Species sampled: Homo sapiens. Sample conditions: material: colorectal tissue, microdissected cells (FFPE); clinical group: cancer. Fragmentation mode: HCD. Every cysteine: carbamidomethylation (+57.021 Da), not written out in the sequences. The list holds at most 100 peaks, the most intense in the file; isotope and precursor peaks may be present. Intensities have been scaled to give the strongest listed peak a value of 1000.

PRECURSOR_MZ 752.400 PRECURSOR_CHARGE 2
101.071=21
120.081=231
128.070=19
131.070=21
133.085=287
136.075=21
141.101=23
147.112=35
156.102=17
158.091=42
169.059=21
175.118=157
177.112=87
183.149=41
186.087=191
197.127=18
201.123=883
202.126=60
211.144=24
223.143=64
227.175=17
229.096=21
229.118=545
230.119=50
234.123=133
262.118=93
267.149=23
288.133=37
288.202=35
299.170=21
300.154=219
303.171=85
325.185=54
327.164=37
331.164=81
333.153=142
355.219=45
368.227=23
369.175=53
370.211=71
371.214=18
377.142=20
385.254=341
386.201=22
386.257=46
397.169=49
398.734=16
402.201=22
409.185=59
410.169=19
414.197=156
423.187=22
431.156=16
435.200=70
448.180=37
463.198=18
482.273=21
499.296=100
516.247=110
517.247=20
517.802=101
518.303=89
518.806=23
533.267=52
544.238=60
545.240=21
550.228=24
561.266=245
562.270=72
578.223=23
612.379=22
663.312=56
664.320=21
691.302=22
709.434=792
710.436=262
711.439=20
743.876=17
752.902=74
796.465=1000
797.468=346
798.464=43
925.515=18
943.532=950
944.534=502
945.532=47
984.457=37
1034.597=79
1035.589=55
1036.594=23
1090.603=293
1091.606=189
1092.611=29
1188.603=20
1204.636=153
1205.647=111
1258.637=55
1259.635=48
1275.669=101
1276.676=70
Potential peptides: {"DIANFFSPLNPIR": "confident"}
Modifications: none; Molecular formula: C70H106N18O19; Theoretical neutral mass: 1502.7882 Da; Explained intensity: 81%
Fragment assignments: 120.081: imm(F), 158.091: y1-NH3, 175.118: y1, 183.149: internal-PL-CO, 186.087: internal-AN, 201.123: a2, 202.126: a2 isotope, 211.144: internal-PL, 229.118: b2, 230.119: b2 isotope, 234.123: internal-NF-CO, 262.118: internal-NF, 288.202: y2, 299.170: internal-IAN, 300.154: b3, 325.185: internal-PLN, 333.153: internal-ANF, 355.219: y6++, 368.227: y3-NH3, 385.254: y3, 386.201: a4, 386.257: y3 isotope, 397.169: b4-NH3, 398.734: y7++, 409.185: internal-NFF, 414.197: b4, 482.273: y4-NH3, 499.296: y4, 533.267: a5, 544.238: b5-NH3, 545.240: b5-NH3 isotope, 561.266: b5, 562.270: b5 isotope, 612.379: y5, 691.302: b6-NH3, 709.434: y6, 710.436: y6 isotope, 711.439: y6 2nd isotope, 743.876: prec-NH3++, 796.465: y7, 797.468: y7 isotope, 798.464: y7 2nd isotope, 925.515: y8-H2O, 943.532: y8, 944.534: y8 isotope, 945.532: y8 2nd isotope, 1090.603: y9, 1091.606: y9 isotope, 1092.611: y9 2nd isotope, 1204.636: y10, 1205.647: y10 isotope, 1275.669: y11, 1276.676: y11 isotope